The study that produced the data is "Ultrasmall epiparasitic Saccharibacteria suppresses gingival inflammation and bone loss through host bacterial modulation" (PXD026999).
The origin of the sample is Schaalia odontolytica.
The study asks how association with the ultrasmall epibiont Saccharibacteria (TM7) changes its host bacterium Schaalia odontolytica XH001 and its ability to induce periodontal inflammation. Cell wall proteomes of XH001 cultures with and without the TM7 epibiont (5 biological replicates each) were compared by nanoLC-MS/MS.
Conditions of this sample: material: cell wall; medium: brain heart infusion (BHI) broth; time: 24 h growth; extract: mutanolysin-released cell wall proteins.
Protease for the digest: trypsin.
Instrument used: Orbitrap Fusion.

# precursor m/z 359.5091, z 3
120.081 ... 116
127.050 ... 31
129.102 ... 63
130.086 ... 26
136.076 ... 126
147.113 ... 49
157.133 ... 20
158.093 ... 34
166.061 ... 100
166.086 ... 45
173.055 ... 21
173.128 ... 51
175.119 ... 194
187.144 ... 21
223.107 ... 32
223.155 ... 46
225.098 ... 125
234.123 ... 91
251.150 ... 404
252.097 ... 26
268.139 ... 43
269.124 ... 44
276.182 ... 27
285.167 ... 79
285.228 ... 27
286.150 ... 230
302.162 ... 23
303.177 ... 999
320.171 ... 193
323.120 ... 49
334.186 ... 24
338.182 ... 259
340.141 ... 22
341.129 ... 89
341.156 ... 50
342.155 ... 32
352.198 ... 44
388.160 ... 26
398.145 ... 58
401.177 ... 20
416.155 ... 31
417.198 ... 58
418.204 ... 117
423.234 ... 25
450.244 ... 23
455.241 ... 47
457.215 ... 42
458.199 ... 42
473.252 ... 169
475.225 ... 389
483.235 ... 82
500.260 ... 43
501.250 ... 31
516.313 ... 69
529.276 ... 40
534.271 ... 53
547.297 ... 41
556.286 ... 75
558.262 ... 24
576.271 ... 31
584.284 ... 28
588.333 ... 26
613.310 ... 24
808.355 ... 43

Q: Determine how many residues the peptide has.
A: Peptide length = 9 residues.

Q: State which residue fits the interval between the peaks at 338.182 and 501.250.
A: A residue mass of 163.063, that of tyrosine (Y), matches the observed gap of 163.068.

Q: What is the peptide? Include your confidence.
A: IHSYTGDQR
Confidence in the match: almost certain, 99%
Could also be: -

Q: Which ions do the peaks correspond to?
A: y1 = 175.119, y2 = 303.177, y3 = 418.204, y4 = 475.225, y5 = 576.271, b2 = 251.150, b3 = 338.182, b4 = 501.250, y1-17 = 158.093, y2-18 = 285.167, y2-17 = 286.150, y3-17 = 401.177, y4-18 = 457.215, y4-17 = 458.199, y5-18 = 558.262, y7-18 = 808.355, b3-18 = 320.171, b4-18 = 483.235, b5-18 = 584.284, a2 = 223.155, a4 = 473.252, internal GD = 173.055, internal HS = 225.098, internal HSY = 388.160, Y immonium = 136.076